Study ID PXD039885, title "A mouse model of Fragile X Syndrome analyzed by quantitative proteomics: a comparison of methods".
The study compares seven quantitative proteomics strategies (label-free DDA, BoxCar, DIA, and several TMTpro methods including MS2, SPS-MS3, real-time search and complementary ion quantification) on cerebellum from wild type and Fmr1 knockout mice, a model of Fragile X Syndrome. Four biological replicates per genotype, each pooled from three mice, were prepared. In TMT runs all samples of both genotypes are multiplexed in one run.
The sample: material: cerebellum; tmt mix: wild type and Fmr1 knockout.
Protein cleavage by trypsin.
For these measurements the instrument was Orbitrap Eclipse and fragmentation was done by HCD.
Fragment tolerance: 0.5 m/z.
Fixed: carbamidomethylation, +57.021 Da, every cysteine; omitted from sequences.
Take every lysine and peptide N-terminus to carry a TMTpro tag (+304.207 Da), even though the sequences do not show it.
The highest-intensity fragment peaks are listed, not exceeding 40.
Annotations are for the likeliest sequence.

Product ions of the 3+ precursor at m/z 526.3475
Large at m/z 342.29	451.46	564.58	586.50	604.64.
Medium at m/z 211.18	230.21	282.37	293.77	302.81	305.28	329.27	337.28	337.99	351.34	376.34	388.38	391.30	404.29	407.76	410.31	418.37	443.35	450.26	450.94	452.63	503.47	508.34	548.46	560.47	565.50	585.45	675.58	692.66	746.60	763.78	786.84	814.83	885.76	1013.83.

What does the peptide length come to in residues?
Residue count: 9.

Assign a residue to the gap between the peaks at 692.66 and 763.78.
The spacing comes out at 71.12. That corresponds to alanine (A), residue mass 71.04.

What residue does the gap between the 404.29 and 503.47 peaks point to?
For a gap of 99.18, the match is valine (V), with residue mass 99.07.

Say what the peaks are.
| m/z | ion |
|---|---|
| 342.29 | b4-H2O++ |
| 351.34 | b4++ |
| 376.34 | a1 |
| 404.29 | b1 |
| 407.76 | b5++ |
| 443.35 | b6++ |
| 451.46 | y1 |
| 452.63 | y1 13C |
| 503.47 | b2 |
| 564.58 | y2 |
| 565.50 | y2 13C |
| 586.50 | b3-H2O |
| 604.64 | b3 |
| 675.58 | y3-NH3 |
| 692.66 | y3 |
| 746.60 | y4-NH3 |
| 763.78 | y4 |
| 814.83 | b5 |
| 885.76 | b6 |
| 1013.83 | b7 |

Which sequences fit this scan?
VVTPLAQIK (very strong, 99%)

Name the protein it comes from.
BCAS3 microtubule associated cell migration factor (Bcas3, Q8CCN5), residues 525 to 533.